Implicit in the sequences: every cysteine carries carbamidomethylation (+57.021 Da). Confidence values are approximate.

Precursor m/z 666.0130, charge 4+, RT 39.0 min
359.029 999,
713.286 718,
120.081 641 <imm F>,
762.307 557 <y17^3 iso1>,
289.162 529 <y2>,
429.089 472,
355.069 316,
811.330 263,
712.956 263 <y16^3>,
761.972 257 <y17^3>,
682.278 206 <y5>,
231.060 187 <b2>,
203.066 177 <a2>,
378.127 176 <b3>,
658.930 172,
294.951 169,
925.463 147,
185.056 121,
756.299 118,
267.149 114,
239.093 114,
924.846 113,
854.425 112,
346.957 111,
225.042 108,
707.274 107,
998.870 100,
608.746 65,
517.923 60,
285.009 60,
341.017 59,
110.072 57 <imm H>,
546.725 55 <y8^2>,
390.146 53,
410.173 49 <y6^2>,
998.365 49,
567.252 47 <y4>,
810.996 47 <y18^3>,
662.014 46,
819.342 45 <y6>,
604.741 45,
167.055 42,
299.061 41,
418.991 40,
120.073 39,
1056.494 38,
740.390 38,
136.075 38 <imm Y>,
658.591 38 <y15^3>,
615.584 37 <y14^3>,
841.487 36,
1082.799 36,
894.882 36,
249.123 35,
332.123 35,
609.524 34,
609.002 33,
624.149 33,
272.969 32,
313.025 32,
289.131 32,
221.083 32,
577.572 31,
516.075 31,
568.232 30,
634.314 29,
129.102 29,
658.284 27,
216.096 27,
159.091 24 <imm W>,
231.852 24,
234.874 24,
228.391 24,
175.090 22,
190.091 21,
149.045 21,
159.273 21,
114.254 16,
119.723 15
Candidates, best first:
1. DDFFYEDRNHDDWSHDYDNR, secure
Calculated mass: 2660.0225 Da | Organism: Homo sapiens | Residues the ladder does not order: D7-D12, W13-S14, Y17-D18, N19-R20

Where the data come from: The sample comes from Homo sapiens. Proteins were cut into peptides with trypsin. Method used for fragmentation: HCD.